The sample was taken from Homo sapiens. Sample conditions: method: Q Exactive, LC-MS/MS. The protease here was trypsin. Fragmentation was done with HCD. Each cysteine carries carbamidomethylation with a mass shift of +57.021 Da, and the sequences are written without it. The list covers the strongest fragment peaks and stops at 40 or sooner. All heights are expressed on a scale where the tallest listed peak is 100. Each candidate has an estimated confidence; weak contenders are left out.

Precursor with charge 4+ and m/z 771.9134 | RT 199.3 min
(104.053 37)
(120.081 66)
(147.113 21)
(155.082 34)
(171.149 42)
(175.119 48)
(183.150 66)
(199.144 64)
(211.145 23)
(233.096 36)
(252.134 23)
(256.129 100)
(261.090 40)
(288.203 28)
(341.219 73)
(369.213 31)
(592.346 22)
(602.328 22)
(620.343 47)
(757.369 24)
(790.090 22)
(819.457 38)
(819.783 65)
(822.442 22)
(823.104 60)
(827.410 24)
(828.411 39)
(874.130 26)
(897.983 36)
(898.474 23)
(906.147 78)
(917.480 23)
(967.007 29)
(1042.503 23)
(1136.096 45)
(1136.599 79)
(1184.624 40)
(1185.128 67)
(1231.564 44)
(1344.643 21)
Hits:
1. TGPLPPGPPPEIVIYQELRM(ox)EAFVVYR (weak)
Observed mass: 3083.624 Da
Ions assigned: immonium M at 104.05; immonium F at 120.08; y1 at 175.12; int(PPG) at 252.13; b3 at 256.13; a4 at 341.22; b4 at 369.21; a7 at 592.35; b7-18 at 602.33; b7 at 620.34; y19^3+ at 790.09; y20^3+ at 822.44; y23^3+ at 906.15; y18^2+ at 1136.10; y18^2+ isotope at 1136.60; y19^2+ at 1184.62; y19^2+ isotope at 1185.13